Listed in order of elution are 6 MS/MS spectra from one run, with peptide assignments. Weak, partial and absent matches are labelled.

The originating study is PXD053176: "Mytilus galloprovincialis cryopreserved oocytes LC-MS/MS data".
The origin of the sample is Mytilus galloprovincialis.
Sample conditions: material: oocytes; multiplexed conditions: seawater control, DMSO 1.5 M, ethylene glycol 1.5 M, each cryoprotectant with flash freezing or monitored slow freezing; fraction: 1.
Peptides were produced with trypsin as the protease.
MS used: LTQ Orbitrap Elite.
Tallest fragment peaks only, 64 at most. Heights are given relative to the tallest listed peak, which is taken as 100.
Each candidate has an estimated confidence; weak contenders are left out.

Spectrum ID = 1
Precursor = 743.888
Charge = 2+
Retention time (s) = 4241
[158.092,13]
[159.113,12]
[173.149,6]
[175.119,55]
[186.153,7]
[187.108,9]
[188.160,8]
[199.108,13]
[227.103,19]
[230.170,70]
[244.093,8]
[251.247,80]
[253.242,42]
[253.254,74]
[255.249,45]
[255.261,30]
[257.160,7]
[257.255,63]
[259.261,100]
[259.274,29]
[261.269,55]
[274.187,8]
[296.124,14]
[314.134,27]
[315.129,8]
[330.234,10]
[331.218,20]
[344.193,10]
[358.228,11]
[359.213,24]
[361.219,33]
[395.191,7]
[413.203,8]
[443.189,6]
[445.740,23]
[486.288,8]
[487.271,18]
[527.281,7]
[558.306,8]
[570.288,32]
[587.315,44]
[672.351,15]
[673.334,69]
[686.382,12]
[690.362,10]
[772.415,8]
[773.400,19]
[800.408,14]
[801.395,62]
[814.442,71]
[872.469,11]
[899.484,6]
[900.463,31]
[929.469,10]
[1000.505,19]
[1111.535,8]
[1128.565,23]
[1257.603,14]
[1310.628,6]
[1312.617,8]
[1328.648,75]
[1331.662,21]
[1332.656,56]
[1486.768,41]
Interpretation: (+229.16)-Q(+0.98)QADQVPESVR - 0.99
PTMs: a TMT 6/10/11-plex tag on the N-terminus and deamidation on Q1 | Explained intensity: 47% | Neutral mass: 1485.761 Da
Assignments: y1-NH3 158.092; y1 175.119; cleaved tag 230.170; y2-NH3 257.160; y2 274.187; internal PES-H2O 296.124; internal PES 314.134; internal QAD 315.129; a1 331.218; y3-NH3 344.193; b1 359.213; y3 361.219; internal VPES 413.203; internal QADQ 443.189; b2 487.271; b3 558.306; y5-NH3 570.288; y5 587.315; b4 673.334; y6 686.382; a5 773.400; b5 801.395; y7 814.442; a6 872.469; b6 900.463; y8 929.469; y9 1000.505; y10-NH3 1111.535; y10 1128.565; p 1486.768

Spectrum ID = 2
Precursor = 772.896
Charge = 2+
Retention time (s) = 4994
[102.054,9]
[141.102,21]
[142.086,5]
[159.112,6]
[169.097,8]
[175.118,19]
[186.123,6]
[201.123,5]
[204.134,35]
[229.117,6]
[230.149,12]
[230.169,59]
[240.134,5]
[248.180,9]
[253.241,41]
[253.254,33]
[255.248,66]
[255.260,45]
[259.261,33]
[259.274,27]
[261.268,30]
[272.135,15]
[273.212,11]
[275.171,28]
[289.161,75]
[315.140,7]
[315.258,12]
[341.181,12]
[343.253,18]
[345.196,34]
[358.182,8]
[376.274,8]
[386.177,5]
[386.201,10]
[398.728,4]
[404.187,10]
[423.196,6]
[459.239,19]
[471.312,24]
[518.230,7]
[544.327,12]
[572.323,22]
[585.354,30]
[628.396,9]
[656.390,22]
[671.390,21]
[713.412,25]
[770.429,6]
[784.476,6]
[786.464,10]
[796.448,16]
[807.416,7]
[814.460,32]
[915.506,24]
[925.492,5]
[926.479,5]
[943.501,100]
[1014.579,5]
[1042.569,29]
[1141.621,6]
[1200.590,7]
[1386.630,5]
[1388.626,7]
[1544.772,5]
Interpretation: (+229.16)-N(+0.98)NIVIQNDN(+0.98)NR - 0.80; (+229.16)-N(+0.98)NIVIQN(+0.98)DNNR - 0.15
Neutral mass: 1543.777 Da
Assignments, assuming the first: y1 175.118; cleaved tag 230.169; y2-NH3 272.135; y2 289.161; b1 345.196; y3-H2O 386.177; y3 404.187; b2 459.239; a3 544.327; b3 572.323; b4 671.390; b5 784.476; y10 1200.590; p 1544.772

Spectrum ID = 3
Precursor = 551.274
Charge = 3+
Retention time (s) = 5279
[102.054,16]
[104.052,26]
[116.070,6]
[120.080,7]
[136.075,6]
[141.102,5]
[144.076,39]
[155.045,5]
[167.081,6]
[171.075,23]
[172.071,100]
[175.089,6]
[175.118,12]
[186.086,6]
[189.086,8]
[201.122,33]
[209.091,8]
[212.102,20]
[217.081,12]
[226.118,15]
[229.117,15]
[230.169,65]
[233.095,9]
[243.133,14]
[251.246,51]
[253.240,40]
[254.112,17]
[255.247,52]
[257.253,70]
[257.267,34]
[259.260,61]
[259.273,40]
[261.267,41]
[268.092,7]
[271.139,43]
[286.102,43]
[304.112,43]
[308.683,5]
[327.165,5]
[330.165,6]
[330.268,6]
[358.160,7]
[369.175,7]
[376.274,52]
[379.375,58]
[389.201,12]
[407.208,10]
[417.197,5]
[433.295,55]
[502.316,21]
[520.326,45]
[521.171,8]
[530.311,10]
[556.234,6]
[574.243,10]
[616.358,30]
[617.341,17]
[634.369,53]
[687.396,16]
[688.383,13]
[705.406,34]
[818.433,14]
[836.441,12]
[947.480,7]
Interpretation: NGVSTDIEMANSGK(+229.16) - 0.99
PTMs: a TMT 6/10/11-plex tag on K14 | Explained intensity: 60% | Neutral mass: 1650.800 Da
Assignments: imm(E) 102.054; imm(M) 104.052; a2 144.076; b2-NH3 155.045; internal ST-H2O 171.075; b2 172.071; internal AN 186.086; internal ST 189.086; internal DI-CO 201.122; internal TD 217.081; internal DI 229.117; cleaved tag 230.169; internal IE 243.133; b3-NH3 254.112; b3 271.139; internal STD-H2O 286.102; internal STD 304.112; y4-H2O^2 308.683; internal TDI 330.165; internal DIE 358.160; y1 376.274; internal STDI 417.197; y2 433.295; y3-H2O 502.316; y3 520.326; b6-H2O 556.234; b6 574.243; y4-H2O 616.358; y4-NH3 617.341; y4 634.369; y5-H2O 687.396; y5-NH3 688.383; y5 705.406; y6-H2O 818.433; y6 836.441; y7-H2O 947.480

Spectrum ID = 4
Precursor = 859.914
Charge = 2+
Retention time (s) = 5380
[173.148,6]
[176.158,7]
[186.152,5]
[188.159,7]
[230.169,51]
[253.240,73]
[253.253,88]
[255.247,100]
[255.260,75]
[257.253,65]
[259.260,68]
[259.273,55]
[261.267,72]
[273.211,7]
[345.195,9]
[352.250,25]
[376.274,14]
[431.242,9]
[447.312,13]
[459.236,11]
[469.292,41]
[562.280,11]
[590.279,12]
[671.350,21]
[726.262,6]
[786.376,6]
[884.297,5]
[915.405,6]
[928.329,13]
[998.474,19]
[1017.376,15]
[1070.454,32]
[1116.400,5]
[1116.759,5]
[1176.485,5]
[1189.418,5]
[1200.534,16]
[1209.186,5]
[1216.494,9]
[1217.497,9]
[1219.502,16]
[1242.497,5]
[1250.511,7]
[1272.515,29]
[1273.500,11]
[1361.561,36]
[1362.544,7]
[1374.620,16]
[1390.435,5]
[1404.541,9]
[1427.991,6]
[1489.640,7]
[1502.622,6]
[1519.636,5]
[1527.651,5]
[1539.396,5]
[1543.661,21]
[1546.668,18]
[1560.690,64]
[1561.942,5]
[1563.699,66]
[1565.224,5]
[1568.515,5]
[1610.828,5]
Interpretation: (+229.16)-DNMITEDSDAK(+229.16) and a sodium ion in place of a proton (+21.982 Da), position not fixed by the fragments - 0.40
Neutral mass: 1717.813 Da
Assignments: cleaved tag 230.169; b1 345.195; y1 376.274; a2 431.242; y2 447.312; b2 459.236; a3 562.280; b3 590.279; y4 671.350; y5 786.376; y6 915.405; b9 1272.515; y10 1374.620

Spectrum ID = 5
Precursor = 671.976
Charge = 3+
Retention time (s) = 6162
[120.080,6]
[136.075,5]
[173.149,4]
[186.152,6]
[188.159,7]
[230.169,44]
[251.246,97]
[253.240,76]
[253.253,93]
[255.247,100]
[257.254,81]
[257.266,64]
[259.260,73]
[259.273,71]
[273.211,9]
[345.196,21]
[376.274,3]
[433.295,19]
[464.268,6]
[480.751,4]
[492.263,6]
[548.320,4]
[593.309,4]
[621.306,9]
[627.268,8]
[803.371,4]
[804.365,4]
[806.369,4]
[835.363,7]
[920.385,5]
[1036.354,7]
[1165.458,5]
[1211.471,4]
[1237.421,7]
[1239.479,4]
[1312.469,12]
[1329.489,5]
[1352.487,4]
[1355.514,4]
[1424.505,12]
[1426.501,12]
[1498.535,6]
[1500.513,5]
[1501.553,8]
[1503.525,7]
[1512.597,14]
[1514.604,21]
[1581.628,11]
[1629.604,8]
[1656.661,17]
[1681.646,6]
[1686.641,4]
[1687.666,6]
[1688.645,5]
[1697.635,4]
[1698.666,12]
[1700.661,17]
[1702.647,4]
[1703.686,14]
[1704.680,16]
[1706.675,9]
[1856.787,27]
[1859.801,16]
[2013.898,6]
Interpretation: (+229.16)-DFEC(+57.02)SGEYVQDGK(+229.16), carrying a sodium ion in place of a proton (+21.982 Da) at an undetermined site - 0.40
Neutral mass: 2012.906 Da
Assignments: imm(F) 120.080; imm(Y) 136.075; cleaved tag 230.169; b1 345.196; y1 376.274; y2 433.295; a2 464.268; b2 492.263; y3 548.320; a3 593.309; b3 621.306; y12^2 835.363; b8 1239.479; b11 1581.628

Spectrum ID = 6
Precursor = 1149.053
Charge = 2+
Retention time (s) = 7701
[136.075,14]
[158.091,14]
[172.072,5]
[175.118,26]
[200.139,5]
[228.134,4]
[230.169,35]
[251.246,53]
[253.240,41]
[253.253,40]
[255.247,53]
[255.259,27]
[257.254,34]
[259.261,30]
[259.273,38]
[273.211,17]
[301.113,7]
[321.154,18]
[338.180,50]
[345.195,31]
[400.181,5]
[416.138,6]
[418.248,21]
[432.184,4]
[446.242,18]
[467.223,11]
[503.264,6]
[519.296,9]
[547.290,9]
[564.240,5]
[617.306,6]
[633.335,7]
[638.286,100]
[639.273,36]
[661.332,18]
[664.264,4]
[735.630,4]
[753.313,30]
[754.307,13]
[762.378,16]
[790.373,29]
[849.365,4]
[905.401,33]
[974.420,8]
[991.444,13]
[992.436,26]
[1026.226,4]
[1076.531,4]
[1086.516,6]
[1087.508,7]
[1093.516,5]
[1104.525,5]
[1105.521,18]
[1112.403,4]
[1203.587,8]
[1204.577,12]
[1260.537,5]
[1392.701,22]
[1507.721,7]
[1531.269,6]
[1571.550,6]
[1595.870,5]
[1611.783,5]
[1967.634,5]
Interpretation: (+229.16)-DTTNEN(+0.98)SLVLNIN(+0.98)GNEYR - 0.98
PTMs: a TMT 6/10/11-plex tag on the N-terminus, deamidation on N6 and deamidation on N13 | Explained intensity: 57% | Neutral mass: 2296.091 Da
Assignments: imm(Y) 136.075; y1-NH3 158.091; internal GN 172.072; y1 175.118; internal LN-CO 200.139; internal LN 228.134; cleaved tag 230.169; internal GNE 301.113; y2-NH3 321.154; y2 338.180; b1 345.195; internal NIN(+0.98)G 400.181; internal N(+0.98)GNE 416.138; a2 418.248; b2 446.242; y3 467.223; a3 519.296; b3 547.290; y4-NH3 564.240; a4 633.335; y5 638.286; b4 661.332; y6 753.313; a5 762.378; b5 790.373; y7-NH3 849.365; b6 905.401; b7-H2O 974.420; b7 992.436; b8-H2O 1087.508; y9 1093.516; b8 1105.521; b9 1204.577; y12 1392.701; y13 1507.721